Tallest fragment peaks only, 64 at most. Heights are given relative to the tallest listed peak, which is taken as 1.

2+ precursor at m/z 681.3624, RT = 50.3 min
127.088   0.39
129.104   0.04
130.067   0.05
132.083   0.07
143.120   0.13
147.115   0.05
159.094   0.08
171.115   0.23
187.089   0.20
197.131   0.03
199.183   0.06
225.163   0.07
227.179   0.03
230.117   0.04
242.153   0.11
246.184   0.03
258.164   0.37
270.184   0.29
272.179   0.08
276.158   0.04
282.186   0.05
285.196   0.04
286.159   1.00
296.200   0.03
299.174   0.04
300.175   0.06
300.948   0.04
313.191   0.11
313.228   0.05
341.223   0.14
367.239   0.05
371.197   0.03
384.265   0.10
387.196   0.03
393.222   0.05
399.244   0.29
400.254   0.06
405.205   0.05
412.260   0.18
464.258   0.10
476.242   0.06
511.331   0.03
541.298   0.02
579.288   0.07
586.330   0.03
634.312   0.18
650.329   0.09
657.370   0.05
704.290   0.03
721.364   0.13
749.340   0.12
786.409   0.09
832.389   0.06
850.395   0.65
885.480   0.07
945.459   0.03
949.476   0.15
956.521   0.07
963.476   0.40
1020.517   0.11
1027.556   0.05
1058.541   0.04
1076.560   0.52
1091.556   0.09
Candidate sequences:
* VWLITDGTAEEK [secure]
PTMs: none | Elemental formula: C61H96N14O21 | Calculated mass: 1360.6874 Da | Explained intensity: 53% | Bond coverage: 9 of 11 | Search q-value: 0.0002 | Order not shown by the fragments: V1-W2, G7-T8
Peak assignments:
286.159 → b2
850.395 → y8
1076.560 → y10
963.476 → y9
258.164 → a2
399.244 → b3
634.312 → y6
749.340 → y7
159.094 → Imm-W
272.179 → WL-CO internal
199.183 → LI-CO internal
300.175 → WL internal
476.242 → y4
147.115 → y1
405.205 → y3
230.117 → GTA internal
276.158 → y2
129.104 → y1-H2O
1058.541 → y10-H2O
387.196 → y3-H2O
227.179 → LI internal
945.459 → y9-H2O
Probable co-eluting peptide: GLVAAVEAADAM[Oxidation]VK (2+), giving b2 171.115, y2 246.184, b3 270.184, b4 341.223, y3 393.222, b5 412.260, y4 464.258, b6 511.331, y5 579.288, y6 650.329, y7 721.364, y9 949.476, y10 1020.517, y11 1091.556

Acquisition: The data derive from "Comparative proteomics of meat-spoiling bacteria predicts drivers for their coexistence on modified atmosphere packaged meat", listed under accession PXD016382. Conditions of this sample: material: bacterial cells; medium: meat simulation medium; time: exponential growth phase. Peptides were produced with trypsin as the protease. Spectra were acquired by HCD fragmentation; the instrument was Q Exactive HF-X.